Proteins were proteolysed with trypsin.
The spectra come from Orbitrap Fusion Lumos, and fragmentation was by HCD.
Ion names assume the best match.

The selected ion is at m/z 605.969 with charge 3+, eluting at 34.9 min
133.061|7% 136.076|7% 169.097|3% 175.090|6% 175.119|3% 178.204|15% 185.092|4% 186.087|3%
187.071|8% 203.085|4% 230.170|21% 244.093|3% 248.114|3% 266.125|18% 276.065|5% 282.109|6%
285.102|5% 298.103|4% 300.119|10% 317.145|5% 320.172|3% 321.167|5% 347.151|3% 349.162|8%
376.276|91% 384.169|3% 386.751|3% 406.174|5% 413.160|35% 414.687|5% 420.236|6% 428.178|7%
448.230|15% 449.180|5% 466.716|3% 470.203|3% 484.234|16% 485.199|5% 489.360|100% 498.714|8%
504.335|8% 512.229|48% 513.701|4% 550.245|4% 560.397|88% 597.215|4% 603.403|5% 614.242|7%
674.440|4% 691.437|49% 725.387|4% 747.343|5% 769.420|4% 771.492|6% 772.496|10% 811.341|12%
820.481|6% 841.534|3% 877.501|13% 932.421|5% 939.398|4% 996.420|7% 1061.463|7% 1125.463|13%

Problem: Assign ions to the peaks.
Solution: {"int. MA-CO": 175.090, "int. PS": 185.092, "int. QG": 186.087, "int. GE": 187.071, "int. MA": 203.085, "intact tag": 230.170, "int. DQ": 244.093, "b3-H2O": 248.114, "b3": 266.125, "int. PSD-H2O": 282.109, "int. HM[Oxidation]": 285.102, "int. PSD": 300.119, "b4-CH4SO": 349.162, "y1": 376.276, "int. HM[Oxidation]V": 384.169, "b8++": 406.174, "b4": 413.160, "int. PSDQ": 428.178, "b5-CH4SO": 448.230, "b9++": 470.203, "a5": 484.234, "int. PSDQG": 485.199, "y2": 489.360, "b10++": 498.714, "b5": 512.229, "y3": 560.397, "int. PSDQGE": 614.242, "y4": 691.437, "b8-CH4SO": 747.343, "b8": 811.341, "y5": 820.481, "y6": 877.501, "b10-CH4SO": 932.421, "b9": 939.398, "b10": 996.420, "b11-CH4SO": 1061.463, "b11": 1125.463}

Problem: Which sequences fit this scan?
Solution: {"AGHM[Oxidation]VPSDQGEMALK[TMT6plex]": 0.99}

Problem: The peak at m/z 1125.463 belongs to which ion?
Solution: m/z 1125.463 is assigned as b11, that is, the first 11 residues (AGHMVPSDQGE), charge 1+.